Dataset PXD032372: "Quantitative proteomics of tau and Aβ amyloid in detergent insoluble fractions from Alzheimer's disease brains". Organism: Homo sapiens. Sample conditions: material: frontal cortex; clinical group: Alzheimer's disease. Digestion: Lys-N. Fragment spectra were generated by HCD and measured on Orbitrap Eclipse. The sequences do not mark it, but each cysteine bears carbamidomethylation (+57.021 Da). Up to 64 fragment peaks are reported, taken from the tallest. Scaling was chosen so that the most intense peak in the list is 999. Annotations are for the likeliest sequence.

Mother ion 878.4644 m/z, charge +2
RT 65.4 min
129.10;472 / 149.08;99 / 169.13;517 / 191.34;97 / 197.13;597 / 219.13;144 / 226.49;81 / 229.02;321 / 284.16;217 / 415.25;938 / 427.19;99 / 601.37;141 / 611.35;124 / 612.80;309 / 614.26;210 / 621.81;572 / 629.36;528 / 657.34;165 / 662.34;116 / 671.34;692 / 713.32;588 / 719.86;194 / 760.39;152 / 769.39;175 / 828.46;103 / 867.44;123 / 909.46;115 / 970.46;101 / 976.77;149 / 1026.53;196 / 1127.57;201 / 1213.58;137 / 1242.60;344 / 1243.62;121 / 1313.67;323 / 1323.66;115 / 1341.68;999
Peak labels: 219.13: y(2), 415.25: y(4), 867.44: y(8), 1127.57: y(10), 629.36: b(7), 1026.53: b(10), 1242.60: b(12), 621.81: b(12)++, 1341.68: b(13), 671.34: b(13)++, 719.86: b(14)++, 769.39: b(15)++, 284.16: b(3)-NH3, 611.35: b(7)-H2O, 612.80: b(12)-H2O++, 1323.66: b(13)-H2O, 662.34: b(13)-H2O++, 760.39: b(15)-H2O++, 1313.67: a(13), 169.13: int. VP-CO, 197.13: int. VP, 614.26: int. PYHSE, 713.32: int. PYHSEV
Suggested sequence: KTAASGIPYHSEVPVSL
Confidence in the match: high, 90%
Modified residues: none | Elemental formula: C79H126N20O25 | Theoretical neutral mass: 1754.9203 Da | Mass error: -3.4 ppm | Cleavages seen: 7 of 16 | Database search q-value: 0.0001 | Measured neutral mass: 1754.914 Da